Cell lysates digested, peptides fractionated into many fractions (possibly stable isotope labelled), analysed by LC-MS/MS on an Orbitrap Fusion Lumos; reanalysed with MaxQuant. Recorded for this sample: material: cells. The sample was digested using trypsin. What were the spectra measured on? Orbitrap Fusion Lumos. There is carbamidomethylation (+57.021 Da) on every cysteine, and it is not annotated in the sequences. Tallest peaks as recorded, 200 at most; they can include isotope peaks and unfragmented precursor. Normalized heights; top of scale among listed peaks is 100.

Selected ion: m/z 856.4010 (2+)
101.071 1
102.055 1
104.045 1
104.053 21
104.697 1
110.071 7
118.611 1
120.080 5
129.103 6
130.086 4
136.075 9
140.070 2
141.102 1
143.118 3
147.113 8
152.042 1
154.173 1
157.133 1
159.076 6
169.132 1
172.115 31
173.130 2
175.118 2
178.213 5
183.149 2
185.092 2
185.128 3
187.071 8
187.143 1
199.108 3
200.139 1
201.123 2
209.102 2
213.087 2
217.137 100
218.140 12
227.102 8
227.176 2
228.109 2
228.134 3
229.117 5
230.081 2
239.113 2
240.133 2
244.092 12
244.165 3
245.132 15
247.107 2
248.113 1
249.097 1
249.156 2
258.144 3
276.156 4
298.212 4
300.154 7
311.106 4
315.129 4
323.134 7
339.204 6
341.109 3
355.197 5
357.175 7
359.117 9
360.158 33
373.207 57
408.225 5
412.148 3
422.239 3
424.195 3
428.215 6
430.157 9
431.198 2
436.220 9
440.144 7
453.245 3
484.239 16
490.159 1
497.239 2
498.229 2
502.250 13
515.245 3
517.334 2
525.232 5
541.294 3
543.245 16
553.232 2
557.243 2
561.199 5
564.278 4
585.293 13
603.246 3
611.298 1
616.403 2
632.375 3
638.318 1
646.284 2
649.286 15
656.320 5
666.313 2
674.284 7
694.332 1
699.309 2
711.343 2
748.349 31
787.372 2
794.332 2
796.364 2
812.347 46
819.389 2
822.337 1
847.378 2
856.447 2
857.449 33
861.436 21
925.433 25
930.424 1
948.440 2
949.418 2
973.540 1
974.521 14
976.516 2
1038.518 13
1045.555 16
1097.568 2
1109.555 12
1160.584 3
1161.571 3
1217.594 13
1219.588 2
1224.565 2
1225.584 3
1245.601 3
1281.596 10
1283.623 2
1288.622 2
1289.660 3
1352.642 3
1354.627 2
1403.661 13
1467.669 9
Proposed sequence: MIDAGDALIYM[Oxidation]EPEK
Posterior probability: 99%
Monoisotopic mass: 1710.7845 Da
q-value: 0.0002
Residues whose order the peaks leave open: M1-I2, G5-D6
Peak identities:
y(1): 147.113
y(2): 276.156
y(3): 373.207
y(4): 502.250
y(5): 649.286
y(6): 812.347
y(7): 925.433
y(8): 1038.518
y(9): 1109.555
y(11): 1281.596
y(12): 1352.642
y(13): 1467.669
b(2): 245.132
b(3): 360.158
b(4): 431.198
b(6): 603.246
b(7): 674.284
b(8): 787.372
y(1)-H2O: 129.103
y(1)-NH3: 130.086
y(2)-H2O: 258.144
y(3)-H2O: 355.197
y(4)-H2O: 484.239
y(6)-CH4SO: 748.349
y(6)-H2O: 794.332
y(7)-CH4SO: 861.436
y(8)-CH4SO: 974.521
y(9)-CH4SO: 1045.555
y(10)-CH4SO: 1160.584
y(13)-CH4SO: 1403.661
a(2): 217.137
a(7): 646.284
int(AL-CO): 157.133
int(DA-CO): 159.076
int(AL): 185.128
int(DA): 187.071
int(EP-CO): 199.108
int(ID-CO): 201.123
int(EP): 227.102
int(LI): 227.176
int(ID): 229.117
int(DAG): 244.092
int(ALI): 298.212
int(IDA): 300.154
int(YM[Oxidation]): 311.106
int(AGDA): 315.129
int(IDAG): 357.175
int(DAGD): 359.117
int(IYM[Oxidation]E): 553.232
imm E: 102.055
imm M: 104.053
imm Y: 136.075
a(2) 13C: 218.140